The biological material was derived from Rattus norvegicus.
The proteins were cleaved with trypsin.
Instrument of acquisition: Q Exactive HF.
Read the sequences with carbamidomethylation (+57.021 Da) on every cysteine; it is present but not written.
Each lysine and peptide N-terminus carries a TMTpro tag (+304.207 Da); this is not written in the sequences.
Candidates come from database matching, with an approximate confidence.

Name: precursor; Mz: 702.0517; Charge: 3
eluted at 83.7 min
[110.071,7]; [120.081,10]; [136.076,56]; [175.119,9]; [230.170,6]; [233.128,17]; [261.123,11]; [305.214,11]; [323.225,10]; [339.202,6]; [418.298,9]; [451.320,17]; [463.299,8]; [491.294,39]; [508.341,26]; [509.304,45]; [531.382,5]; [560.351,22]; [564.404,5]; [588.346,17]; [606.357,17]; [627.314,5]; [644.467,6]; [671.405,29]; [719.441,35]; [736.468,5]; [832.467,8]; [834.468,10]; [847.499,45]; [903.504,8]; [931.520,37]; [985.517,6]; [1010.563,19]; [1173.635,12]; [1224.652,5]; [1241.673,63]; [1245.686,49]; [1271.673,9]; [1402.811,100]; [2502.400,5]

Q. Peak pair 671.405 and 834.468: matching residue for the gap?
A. The residue matching the gap of 163.063 is tyrosine (Y), residue mass 163.063.

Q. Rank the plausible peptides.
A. GFPLQYYPYYGK
Confidence: 99%

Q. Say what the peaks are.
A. [(120.081, "immonium F"), (136.076, "immonium Y"), (233.128, "YP-CO internal"), (261.123, "YP internal"), (305.214, "whole tag"), (339.202, "PLQ internal"), (451.320, "y(1)"), (491.294, "b(2)-H2O"), (508.341, "y(2)"), (509.304, "b(2)"), (588.346, "b(3)-H2O"), (606.357, "b(3)"), (671.405, "y(3)"), (719.441, "b(4)"), (834.468, "y(4)"), (847.499, "b(5)"), (931.520, "y(5)"), (1010.563, "b(6)"), (1173.635, "b(7)")]

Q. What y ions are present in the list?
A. y1, y2, y3, y4 and y5.

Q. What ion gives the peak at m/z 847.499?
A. m/z 847.499, ion b(5), the first 5 residues (GFPLQ), charge 1+.

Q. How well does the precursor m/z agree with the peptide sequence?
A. m/z (calc) = 702.0515; error = +0.3 ppm.